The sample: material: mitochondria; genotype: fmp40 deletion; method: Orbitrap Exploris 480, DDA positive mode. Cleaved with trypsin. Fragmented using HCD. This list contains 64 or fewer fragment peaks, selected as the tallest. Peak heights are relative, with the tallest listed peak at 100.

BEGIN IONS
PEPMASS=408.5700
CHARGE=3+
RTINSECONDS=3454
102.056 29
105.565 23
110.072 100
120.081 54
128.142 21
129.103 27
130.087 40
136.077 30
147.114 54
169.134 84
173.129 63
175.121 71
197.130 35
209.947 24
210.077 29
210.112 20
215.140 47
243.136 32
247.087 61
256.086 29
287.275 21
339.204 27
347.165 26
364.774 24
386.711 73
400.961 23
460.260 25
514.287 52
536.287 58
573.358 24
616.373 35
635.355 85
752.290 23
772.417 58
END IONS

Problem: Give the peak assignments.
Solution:
mz,ion
175.121,y1 +R
536.287,y4 +DFV
635.355,y5 +V
772.417,y6 +H
386.711,y6²⁺
514.287,y9²⁺ +AAL
197.130,b2 +PV
339.204,b4 +AA
169.134,a2
110.072,immonium H
120.081,immonium F

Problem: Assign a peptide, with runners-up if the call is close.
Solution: {"PVAALHVDFVR": "99%"}

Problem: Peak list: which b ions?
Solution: b2 and b4.

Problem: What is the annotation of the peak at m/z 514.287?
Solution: The signal at m/z 514.287 corresponds to y9²⁺, namely the last 9 residues (AALHVDFVR), charge 2+.

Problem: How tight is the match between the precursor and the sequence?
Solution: Calculated m/z: 408.5680; error: +4.8 ppm.